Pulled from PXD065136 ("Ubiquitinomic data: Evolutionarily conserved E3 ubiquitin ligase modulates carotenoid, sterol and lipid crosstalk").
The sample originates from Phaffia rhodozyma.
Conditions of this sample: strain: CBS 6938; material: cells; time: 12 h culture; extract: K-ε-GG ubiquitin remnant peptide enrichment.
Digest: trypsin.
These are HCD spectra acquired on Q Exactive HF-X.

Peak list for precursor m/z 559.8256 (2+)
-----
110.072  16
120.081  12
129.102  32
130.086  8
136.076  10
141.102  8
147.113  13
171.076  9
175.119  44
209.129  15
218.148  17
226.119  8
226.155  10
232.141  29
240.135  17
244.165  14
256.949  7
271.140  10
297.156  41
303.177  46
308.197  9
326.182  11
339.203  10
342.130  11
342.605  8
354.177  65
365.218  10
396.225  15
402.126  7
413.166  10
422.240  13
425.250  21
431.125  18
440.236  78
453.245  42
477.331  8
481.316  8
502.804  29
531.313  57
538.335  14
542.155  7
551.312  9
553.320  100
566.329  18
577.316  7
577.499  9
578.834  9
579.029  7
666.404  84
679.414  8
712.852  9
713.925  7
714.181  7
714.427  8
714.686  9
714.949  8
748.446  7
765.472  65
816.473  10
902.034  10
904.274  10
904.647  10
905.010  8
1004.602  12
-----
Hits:
1. [Gln->pyro-Glu]-QK[GG]VILHQR, confident
Elemental formula: C49H83N17O13; Calculated mass: 1117.6356 Da; Precursor error: +0.9 ppm; Intensity explained: 51%; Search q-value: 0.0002; Source protein: 60S ribosomal protein L8 (A0A0F7SPL4); Position in protein: 63-70; Species: Phaffia rhodozyma; Order not fixed by the main ion series: Q1-K2
Peak annotations:
-----
110.072  16 (imm H)
120.081  12 (n/a)
129.102  32 (n/a)
130.086  8 (n/a)
136.076  10 (n/a)
141.102  8 (n/a)
147.113  13 (n/a)
171.076  9 (n/a)
175.119  44 (y1)
209.129  15 (n/a)
218.148  17 (n/a)
226.119  8 (n/a)
226.155  10 (n/a)
232.141  29 (n/a)
240.135  17 (n/a)
244.165  14 (n/a)
256.949  7 (n/a)
271.140  10 (n/a)
297.156  41 (n/a)
303.177  46 (y2)
308.197  9 (n/a)
326.182  11 (a2)
339.203  10 (n/a)
342.130  11 (n/a)
342.605  8 (n/a)
354.177  65 (b2)
365.218  10 (n/a)
396.225  15 (n/a)
402.126  7 (n/a)
413.166  10 (n/a)
422.240  13 (n/a)
425.250  21 (a3)
431.125  18 (n/a)
440.236  78 (y3)
453.245  42 (b3)
477.331  8 (n/a)
481.316  8 (n/a)
502.804  29 (n/a)
531.313  57 (n/a)
538.335  14 (a4)
542.155  7 (n/a)
551.312  9 (precursor-NH3 2+)
553.320  100 (y4)
566.329  18 (b4)
577.316  7 (n/a)
577.499  9 (n/a)
578.834  9 (n/a)
579.029  7 (n/a)
666.404  84 (y5)
679.414  8 (b5)
712.852  9 (n/a)
713.925  7 (n/a)
714.181  7 (n/a)
714.427  8 (n/a)
714.686  9 (n/a)
714.949  8 (n/a)
748.446  7 (y6-NH3)
765.472  65 (y6)
816.473  10 (b6)
902.034  10 (n/a)
904.274  10 (n/a)
904.647  10 (n/a)
905.010  8 (n/a)
1004.602  12 (n/a)
-----